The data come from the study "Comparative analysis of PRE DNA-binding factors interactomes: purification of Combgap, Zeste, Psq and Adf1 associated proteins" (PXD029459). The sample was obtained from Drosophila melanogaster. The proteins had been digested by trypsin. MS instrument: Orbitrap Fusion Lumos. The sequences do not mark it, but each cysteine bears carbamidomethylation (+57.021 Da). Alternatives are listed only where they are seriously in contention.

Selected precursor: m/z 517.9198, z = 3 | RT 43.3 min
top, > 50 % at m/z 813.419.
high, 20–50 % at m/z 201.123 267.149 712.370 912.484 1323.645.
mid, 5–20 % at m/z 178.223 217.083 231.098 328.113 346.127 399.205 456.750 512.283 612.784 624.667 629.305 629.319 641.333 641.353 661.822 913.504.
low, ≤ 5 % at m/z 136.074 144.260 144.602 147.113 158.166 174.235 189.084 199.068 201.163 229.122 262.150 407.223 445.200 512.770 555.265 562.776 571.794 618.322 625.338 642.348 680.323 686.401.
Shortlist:
  FFDTEVTAEIHSR (confidence 0.99)
Chemical formula: C69H102N18O23
Monoisotopic mass: 1550.7365 Da
Precursor error: +0.7 ppm
Explained intensity: 62%
Bond coverage: 8 of 12
Fragment matches: 262.150: y2, 399.205: y3, 641.333: y5, 712.370: y6, 813.419: y7, 912.484: y8, 456.750: y8 2+, 571.794: y10 2+, 629.305: y11 2+, 267.149: a2, 189.084: int. DT-CO, 199.068: int. DT-H2O, 201.123: int. VT, 217.083: int. DT, 231.098: int. TE